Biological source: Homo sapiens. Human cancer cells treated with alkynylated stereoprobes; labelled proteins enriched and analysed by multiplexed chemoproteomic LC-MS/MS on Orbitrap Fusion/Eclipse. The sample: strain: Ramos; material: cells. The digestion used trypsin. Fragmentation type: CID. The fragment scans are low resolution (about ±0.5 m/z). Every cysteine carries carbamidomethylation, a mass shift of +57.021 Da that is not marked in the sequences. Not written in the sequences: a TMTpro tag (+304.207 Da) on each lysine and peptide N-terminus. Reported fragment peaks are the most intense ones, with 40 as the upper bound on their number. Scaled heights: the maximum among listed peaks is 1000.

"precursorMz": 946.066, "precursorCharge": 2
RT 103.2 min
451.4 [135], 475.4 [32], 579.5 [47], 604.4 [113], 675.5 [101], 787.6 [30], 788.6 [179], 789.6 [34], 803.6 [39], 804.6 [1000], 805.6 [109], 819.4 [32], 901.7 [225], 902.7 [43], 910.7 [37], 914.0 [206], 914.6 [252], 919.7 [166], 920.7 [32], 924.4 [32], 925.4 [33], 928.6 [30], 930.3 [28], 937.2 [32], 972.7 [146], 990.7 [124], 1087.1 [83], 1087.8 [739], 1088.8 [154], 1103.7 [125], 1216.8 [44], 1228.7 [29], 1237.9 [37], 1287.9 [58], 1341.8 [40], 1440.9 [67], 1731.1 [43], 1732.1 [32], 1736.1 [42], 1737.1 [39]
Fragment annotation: y1 +K at 451.4, y2 +Q at 579.5, y4 +PQ at 804.6, y5 +D at 919.7, y6 +A at 990.7, y7 +L at 1103.7, y8 +L at 1216.8, y9 +A at 1287.9, b2 +GL at 475.4, b3 +E at 604.4, b4 +A at 675.5, b5 +L at 788.6, b6 +L at 901.7, b7 +A at 972.7, b8 +D at 1087.8, b11 +PQQ at 1440.9, y4-NH3 at 787.6, prec-H2O(2+) at 937.2, b5 iso1 at 789.6, y4 iso1 at 805.6, y5 iso1 at 920.7, b8 iso1 at 1088.8
Proposed peptides:
1. GLEALLADPQQK | 0.99
Formula: C72[13C]14H145N17[15N]4O25
Monoisotopic mass: 1890.1072 Da
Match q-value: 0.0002
Protein match: Nucleolar protein 11 (NOL11, Q9H8H0)
Location: 131-142
Species: Homo sapiens
Neutral mass: 1890.117 Da
Order not fixed by the main ion series: G1-L2, P9-Q10